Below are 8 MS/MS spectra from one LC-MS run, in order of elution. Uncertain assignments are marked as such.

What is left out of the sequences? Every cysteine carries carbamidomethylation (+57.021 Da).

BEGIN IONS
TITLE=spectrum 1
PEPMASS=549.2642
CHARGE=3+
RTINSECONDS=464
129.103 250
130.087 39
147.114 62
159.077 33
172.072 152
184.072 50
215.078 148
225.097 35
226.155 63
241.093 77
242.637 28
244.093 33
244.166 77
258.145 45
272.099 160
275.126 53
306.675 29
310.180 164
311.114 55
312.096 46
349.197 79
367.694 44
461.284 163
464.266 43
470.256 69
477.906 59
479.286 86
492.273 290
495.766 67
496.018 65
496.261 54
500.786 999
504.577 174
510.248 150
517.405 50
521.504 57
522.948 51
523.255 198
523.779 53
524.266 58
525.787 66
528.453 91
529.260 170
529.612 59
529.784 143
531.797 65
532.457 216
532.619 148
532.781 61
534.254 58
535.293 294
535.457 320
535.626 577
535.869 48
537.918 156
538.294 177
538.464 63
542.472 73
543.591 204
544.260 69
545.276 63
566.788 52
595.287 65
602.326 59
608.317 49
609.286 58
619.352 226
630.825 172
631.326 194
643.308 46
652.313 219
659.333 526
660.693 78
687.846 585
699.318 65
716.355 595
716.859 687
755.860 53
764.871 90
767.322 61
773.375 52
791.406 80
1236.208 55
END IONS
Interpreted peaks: y1-H2O at 129.10, y1-NH3 at 130.09, y1 at 147.11, internal GGG at 172.07, b2 at 215.08, internal AGD at 244.09, b3 at 272.10, y6(2+) at 310.18, b4-H2O at 311.11, b4-NH3 at 312.10, y7(2+) at 367.69, y4 at 461.28, y17(3+) at 477.91, precursor-NH3(3+) at 543.59, y6-NH3 at 602.33, y6 at 619.35, y14(2+) at 630.83, y14(2+) 13C at 631.33, y15(2+) at 659.33, y16(2+) at 687.85, y17(2+) at 716.36, y17(2+) 13C at 716.86, y18-NH3(2+) at 764.87, b10-NH3 at 767.32, y18(2+) at 773.38, y8 at 791.41
Best match: [+43.0058]-GNGGGGGRAGAGDASGTRK - near certain
Monoisotopic mass: 1644.7677 Da
Order not shown by the fragments: G6-A11, A14-S15, G16-R18

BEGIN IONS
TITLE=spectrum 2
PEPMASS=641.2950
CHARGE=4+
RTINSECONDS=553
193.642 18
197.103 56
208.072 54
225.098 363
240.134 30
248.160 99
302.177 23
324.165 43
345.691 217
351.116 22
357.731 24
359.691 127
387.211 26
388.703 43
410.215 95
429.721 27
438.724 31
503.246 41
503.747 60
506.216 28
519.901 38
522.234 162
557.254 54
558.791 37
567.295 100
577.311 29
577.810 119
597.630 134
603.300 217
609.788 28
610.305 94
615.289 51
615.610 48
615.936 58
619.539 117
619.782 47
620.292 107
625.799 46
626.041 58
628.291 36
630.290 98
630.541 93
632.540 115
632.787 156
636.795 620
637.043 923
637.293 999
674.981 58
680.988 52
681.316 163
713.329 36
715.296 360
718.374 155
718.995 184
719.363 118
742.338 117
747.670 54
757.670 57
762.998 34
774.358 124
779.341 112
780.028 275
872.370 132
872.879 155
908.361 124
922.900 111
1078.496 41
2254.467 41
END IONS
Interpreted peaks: a2 at 197.10, b2 at 225.10, y2 at 248.16, b3 at 324.17, b6(2+) at 359.69, b7(2+) at 410.22, b8-H2O(2+) at 429.72, b8(2+) at 438.72, b9(2+) at 503.25, y12(3+) at 519.90, y4 at 522.23, b10(2+) at 567.30, y15(3+) at 615.61, y20(4+) at 619.54, precursor-H2O(4+) at 636.80, precursor-NH3(4+) at 637.04, precursor-NH3(4+) 13C at 637.29, b17(3+) at 680.99, y11(2+) at 715.30, b6 at 718.37, b18(3+) at 719.00, y12(2+) at 779.34, y19(3+) at 780.03, y14(2+) at 872.37, y14(2+) 13C at 872.88, y15(2+) at 922.90
Best match: SHVRTHTGEKPYRCSEDNCTK - near certain
Monoisotopic mass: 2561.1500 Da
Order not shown by the fragments: R4-H6, P11-D17, T20-K21

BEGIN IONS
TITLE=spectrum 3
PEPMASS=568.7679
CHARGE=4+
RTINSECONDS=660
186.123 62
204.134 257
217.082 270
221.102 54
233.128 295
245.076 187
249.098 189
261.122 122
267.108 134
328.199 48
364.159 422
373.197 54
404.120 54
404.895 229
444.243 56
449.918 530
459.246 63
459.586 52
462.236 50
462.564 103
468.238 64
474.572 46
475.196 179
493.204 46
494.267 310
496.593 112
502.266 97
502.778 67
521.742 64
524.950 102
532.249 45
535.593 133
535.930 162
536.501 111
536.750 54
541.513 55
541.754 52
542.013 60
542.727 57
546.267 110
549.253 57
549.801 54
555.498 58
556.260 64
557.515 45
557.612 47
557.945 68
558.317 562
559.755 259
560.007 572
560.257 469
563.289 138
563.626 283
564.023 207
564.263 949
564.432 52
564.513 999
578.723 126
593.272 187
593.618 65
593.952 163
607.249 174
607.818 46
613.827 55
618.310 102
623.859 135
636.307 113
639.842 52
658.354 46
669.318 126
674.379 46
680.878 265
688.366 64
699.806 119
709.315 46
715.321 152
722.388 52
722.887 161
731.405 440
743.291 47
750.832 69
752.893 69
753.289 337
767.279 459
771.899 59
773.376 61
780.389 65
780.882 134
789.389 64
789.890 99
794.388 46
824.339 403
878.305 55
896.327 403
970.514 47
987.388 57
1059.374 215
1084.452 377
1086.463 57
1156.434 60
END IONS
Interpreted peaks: no ion series assigned
Best match: none found

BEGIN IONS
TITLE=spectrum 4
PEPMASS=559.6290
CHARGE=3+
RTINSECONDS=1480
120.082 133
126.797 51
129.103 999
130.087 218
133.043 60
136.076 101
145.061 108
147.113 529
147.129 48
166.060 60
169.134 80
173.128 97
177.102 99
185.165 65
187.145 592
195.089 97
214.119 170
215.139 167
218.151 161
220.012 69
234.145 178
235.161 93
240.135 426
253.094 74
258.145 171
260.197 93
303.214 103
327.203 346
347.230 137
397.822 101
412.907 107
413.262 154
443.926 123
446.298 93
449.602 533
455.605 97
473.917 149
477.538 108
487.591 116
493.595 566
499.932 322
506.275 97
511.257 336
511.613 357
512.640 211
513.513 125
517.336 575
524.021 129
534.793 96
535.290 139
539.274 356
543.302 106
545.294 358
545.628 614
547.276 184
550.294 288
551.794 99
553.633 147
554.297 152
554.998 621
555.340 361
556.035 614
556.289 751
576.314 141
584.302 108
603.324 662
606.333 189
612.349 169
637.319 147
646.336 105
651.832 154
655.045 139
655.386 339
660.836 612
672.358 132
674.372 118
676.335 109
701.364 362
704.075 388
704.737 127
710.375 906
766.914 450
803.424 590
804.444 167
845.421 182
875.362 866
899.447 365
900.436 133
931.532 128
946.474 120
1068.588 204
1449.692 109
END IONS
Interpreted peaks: y1-H2O at 129.10, y1-NH3 at 130.09, b1 at 145.06, y1 at 147.11, b2-H2O at 240.14, b2 at 258.15, y2 at 303.21, y11(3+) at 473.92, y12(3+) at 511.61, y8(2+) at 534.79, precursor-H2O(3+) at 553.63, y9(2+) at 603.32, y10-H2O(2+) at 651.83, y10(2+) at 660.84, y11-H2O(2+) at 701.36, y11(2+) at 710.38, y12(2+) at 766.91, y6 at 803.42, y7 at 931.53, y8 at 1068.59
Best match: [+43.0058]-TLVDHHKEELERK - near certain
Monoisotopic mass: 1675.8642 Da
Order not shown by the fragments: E8-E11

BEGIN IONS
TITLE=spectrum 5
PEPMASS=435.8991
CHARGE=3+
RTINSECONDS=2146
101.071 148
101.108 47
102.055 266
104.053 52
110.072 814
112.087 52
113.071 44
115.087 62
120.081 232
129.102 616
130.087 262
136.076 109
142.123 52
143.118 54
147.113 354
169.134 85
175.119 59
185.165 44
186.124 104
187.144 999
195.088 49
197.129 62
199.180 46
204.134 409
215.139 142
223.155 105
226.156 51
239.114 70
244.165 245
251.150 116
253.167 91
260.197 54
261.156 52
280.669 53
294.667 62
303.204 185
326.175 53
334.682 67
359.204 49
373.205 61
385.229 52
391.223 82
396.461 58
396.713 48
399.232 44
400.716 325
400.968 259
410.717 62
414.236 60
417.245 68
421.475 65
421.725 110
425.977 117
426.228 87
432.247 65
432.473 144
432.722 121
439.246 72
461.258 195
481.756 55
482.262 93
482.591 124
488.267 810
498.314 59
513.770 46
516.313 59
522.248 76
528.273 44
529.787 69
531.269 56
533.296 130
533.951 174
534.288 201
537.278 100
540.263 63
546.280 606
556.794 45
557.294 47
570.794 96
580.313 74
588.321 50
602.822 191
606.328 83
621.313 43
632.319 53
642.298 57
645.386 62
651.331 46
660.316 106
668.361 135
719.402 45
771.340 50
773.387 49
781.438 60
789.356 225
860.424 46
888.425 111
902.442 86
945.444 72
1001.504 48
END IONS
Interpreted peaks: imm. K at 101.11, imm. E at 102.06, imm. R-NH3 at 112.09, y1-H2O at 129.10, y1-NH3 at 130.09, y1 at 147.11, y2-H2O at 186.12, a2 at 187.14, b2-H2O at 197.13, y2 at 204.13, b2 at 215.14, y3 at 303.20, b3-H2O at 326.18, y4-H2O at 414.24, y4 at 432.25, y8(2+) at 481.76, internal RCLT at 531.27, y5 at 533.30, y9-H2O(2+) at 537.28, y9(2+) at 546.28, y10(2+) at 602.82, a5 at 632.32, b5-H2O at 642.30, b5 at 660.32, b6 at 773.39
Best match: TLERCLTEVGK - near certain
Monoisotopic mass: 1304.6758 Da
Order not shown by the fragments: R4-C5

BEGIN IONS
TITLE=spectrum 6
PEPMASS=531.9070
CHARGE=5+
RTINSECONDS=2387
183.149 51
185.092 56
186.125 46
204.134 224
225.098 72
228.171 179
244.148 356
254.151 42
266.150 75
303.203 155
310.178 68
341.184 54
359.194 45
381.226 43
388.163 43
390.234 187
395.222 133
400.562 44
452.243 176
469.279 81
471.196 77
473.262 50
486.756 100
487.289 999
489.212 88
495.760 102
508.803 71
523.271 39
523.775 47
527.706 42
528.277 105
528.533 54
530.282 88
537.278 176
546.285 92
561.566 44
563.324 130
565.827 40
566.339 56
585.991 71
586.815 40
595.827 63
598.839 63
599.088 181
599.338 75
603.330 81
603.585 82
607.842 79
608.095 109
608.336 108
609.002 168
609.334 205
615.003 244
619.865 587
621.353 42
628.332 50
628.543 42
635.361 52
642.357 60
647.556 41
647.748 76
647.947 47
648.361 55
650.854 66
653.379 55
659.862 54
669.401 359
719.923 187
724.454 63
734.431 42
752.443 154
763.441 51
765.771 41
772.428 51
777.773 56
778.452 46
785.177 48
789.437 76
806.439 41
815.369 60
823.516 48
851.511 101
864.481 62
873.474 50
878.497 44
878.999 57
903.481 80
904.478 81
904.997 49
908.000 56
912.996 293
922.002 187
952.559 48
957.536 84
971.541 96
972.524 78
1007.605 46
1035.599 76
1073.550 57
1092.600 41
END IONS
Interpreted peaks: internal PS at 185.09, y2-H2O at 186.13, y2 at 204.13, b2 at 228.17, y5(2+) at 244.15, y3 at 303.20, internal PSVG at 341.18, y4 at 390.23, y5-H2O at 469.28, b13(3+) at 473.26, y5 at 487.29, b9(2+) at 508.80, y12(2+) at 563.32, b10(2+) at 565.83, b11(2+) at 609.33, y13(2+) at 619.87, b12-H2O(2+) at 650.85, b12(2+) at 659.86, y14(2+) at 669.40, y15(2+) at 719.92, y16(2+) at 763.44, y23(3+) at 777.77, b20(2+) at 1035.60
Best match: VKPPVRNPQNSTVLARGPASVPSVGK - near certain
Monoisotopic mass: 2654.4980 Da
Order not shown by the fragments: V1-K2, P4-Q9, A15-S20, G25-K26

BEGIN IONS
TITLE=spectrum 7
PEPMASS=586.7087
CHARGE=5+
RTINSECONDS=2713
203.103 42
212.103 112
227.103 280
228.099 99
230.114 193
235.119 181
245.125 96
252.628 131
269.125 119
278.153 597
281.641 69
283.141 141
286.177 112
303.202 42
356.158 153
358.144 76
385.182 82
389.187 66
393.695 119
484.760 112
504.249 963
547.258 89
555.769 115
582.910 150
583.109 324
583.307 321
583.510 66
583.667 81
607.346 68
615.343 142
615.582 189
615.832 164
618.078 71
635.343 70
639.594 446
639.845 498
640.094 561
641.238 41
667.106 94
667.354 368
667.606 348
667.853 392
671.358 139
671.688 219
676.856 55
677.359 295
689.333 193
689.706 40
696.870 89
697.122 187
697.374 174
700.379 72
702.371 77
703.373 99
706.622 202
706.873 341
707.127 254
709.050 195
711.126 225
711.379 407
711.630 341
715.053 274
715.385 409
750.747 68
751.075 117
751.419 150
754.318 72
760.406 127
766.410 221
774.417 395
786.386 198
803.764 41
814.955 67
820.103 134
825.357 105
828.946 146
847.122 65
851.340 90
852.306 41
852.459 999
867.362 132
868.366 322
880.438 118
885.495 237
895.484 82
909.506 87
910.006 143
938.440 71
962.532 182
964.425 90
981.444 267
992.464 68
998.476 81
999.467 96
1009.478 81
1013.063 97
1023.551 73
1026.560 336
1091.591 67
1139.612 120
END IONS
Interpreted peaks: b3-H2O at 228.10, y4(2+) at 252.63, y2 at 278.15, internal PGQ at 283.14, b4-H2O at 356.16, internal PEM at 358.14, y7-NH3(2+) at 385.18, y3-H2O at 389.19, y7(2+) at 393.70, y4 at 504.25, precursor-H2O(5+) at 582.91, precursor-NH3(5+) at 583.11, precursor-NH3(5+) 13C at 583.31, precursor-NH3(5+) 13C2 at 583.51, y12-H2O(2+) at 667.85, y12(2+) at 676.86, b19(3+) at 677.36, y6 at 689.33, b20(3+) at 715.05, b20(3+) 13C at 715.39, y20(3+) at 750.75, y20(3+) 13C at 751.08, b22(3+) at 766.41, y21(3+) at 774.42, y7 at 786.39, y22(3+) at 820.10, y23(3+) at 852.46
Best match: SGTQPHAATRLSLQQPRAELPGQPEMK isolated at M+1 - very likely
Monoisotopic mass: 2927.5036 Da
Order not shown by the fragments: S1-Q4, A8-Q15, P16-E19, P24-E25, M26-K27

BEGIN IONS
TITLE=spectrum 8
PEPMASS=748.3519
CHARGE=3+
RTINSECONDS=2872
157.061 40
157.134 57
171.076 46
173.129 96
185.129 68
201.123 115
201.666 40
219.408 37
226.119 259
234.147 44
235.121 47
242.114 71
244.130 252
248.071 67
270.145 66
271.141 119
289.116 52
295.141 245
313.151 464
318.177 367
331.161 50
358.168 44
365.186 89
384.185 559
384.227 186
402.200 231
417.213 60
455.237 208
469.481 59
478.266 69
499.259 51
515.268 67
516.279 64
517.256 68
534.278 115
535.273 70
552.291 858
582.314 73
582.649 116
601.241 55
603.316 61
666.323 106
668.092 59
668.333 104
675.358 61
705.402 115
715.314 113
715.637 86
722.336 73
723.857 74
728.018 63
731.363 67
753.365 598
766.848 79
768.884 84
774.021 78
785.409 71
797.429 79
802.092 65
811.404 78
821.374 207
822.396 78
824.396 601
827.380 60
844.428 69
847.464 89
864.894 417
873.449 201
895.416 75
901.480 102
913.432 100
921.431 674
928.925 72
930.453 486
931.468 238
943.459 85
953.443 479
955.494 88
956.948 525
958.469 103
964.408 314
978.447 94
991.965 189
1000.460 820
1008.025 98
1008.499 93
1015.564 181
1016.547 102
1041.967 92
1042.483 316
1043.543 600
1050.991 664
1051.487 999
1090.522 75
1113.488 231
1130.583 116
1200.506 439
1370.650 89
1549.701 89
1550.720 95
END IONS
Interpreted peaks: internal AL-CO at 157.13, internal LS-CO at 173.13, internal AL at 185.13, internal LS at 201.12, b2-H2O at 226.12, internal PH at 235.12, b2 at 244.13, internal SC at 248.07, b3-H2O at 313.15, y3 at 318.18, b3 at 331.16, b4-H2O at 384.19, b4 at 402.20, y4 at 455.24, y5 at 552.29, y6 at 666.32, y7 at 753.37, y15(2+) at 821.37, y8 at 824.40, y16(2+) at 864.89, b8 at 873.45, b9-NH3 at 913.43, y17(2+) at 921.43, b9 at 930.45, y9 at 953.44, y18(2+) at 956.95, b19(2+) at 991.97, y19(2+) at 1000.46, y20-NH3(2+) at 1042.48, b10 at 1043.54, y20(2+) at 1050.99, y20(2+) 13C at 1051.49, y10 at 1113.49, b11 at 1130.58, y11 at 1200.51
Best match: [+43.0058]-VTSALSRDGISCEASNPHGNK - near certain
Monoisotopic mass: 2242.0397 Da
Order not shown by the fragments: R7-D8, N20-K21

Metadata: Taxonomy: Homo sapiens. Recorded for this sample: strain: U2OS; treatment: untreated; time: 0 h; extract: His10-SUMO-2 conjugate purification (denaturing). Peptides were produced with trypsin as the protease. Fragmentation: HCD.